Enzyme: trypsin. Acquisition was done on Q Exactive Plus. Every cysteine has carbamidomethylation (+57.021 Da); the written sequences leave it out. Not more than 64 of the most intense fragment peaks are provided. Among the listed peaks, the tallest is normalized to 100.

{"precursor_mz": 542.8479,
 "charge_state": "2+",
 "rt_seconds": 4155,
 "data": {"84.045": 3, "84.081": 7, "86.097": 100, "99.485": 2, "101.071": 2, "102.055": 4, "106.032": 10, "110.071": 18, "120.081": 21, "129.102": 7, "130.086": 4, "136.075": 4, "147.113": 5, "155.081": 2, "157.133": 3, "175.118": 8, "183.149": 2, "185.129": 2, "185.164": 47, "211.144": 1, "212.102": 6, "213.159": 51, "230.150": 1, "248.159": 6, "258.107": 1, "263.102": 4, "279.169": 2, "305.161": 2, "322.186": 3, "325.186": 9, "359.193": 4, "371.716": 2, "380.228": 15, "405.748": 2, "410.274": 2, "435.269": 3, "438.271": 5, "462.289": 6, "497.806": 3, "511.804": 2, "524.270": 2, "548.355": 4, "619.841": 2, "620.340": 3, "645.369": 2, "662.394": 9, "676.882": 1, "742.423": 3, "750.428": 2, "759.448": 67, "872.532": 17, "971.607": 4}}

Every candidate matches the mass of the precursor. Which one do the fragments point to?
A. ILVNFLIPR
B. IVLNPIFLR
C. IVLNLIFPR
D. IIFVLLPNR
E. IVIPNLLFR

(E)
Ion matches (b and y): 4 for A, 8 for B, 6 for C, 2 for D and 10 for E.

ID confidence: 99%
Annotated peaks:
ion	m/z
y1 +R	175.118
y2 +F	322.186
y3 +L	435.269
y4 +L	548.355
y5 +N	662.394
y6 +P	759.448
y6(2+)	380.228
y7 +I	872.532
y8 +V	971.607
b2 +IV	213.159
y2-NH3	305.161
y5-NH3	645.369
y6-NH3	742.423
y6-NH3(2+)	371.716
a2	185.164
int(IP-CO)	183.149
int(IP)	211.144
int(PN)	212.102
int(IPN)	325.186
int(IPNL)	438.271
L/I immonium	86.097
F immonium	120.081